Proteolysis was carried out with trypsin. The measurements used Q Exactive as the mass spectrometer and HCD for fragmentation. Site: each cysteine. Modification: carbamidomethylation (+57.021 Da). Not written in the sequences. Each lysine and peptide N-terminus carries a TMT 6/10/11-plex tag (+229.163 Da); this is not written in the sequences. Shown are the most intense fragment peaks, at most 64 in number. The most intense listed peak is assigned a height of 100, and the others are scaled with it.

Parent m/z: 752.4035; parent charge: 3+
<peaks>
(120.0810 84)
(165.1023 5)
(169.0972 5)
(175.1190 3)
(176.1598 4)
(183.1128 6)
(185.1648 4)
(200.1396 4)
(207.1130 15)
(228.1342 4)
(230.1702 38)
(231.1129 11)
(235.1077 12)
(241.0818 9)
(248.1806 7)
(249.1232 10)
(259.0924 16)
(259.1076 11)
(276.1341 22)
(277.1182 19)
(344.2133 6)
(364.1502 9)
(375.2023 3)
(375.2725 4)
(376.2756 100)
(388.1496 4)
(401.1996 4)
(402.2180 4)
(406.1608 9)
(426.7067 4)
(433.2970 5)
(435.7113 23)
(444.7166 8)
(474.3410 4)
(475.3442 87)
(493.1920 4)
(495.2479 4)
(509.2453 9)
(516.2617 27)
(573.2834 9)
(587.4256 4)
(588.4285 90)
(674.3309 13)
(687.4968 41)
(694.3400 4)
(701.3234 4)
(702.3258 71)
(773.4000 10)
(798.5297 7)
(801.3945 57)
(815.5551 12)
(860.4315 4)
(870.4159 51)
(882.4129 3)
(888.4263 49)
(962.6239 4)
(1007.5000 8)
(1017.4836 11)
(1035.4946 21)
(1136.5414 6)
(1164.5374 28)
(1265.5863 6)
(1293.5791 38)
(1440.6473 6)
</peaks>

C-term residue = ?
The residue is lysine (K).

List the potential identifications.
NGDGEVSFEEFQVLVK 0.99

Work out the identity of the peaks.
376.2756 → y1 +K
475.3442 → y2 +V
588.4285 → y3 +L
687.4968 → y4 +V
815.5551 → y5 +Q
962.6239 → y6 +F
344.2133 → b1 +N
516.2617 → b3 +GD
573.2834 → b4 +G
702.3258 → b5 +E
801.3945 → b6 +V
888.4263 → b7 +S
1035.4946 → b8 +F
1164.5374 → b9 +E
1293.5791 → b10 +E
1440.6473 → b11 +F
798.5297 → y5-NH3
870.4159 → b7-H2O
1017.4836 → b8-H2O
674.3309 → a5
773.4000 → a6
860.4315 → a7
1007.5000 → a8
1136.5414 → a9
1265.5863 → a10
200.1396 → int. QV-CO
207.1130 → int. SF-CO
228.1342 → int. QV
235.1077 → int. SF
241.0818 → int. EE-H2O
249.1232 → int. FE-CO
259.0924 → int. EE
259.1076 → int. FE-H2O
276.1341 → int. FQ
277.1182 → int. FE
364.1502 → int. SFE
375.2023 → int. FQV
388.1496 → int. FEE-H2O
406.1608 → int. FEE
493.1920 → int. SFEE
120.0810 → imm F
230.1702 → whole tag

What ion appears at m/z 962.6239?
For m/z 962.6239, the assignment is y6: the last 6 residues (FQVLVK), charge 1+.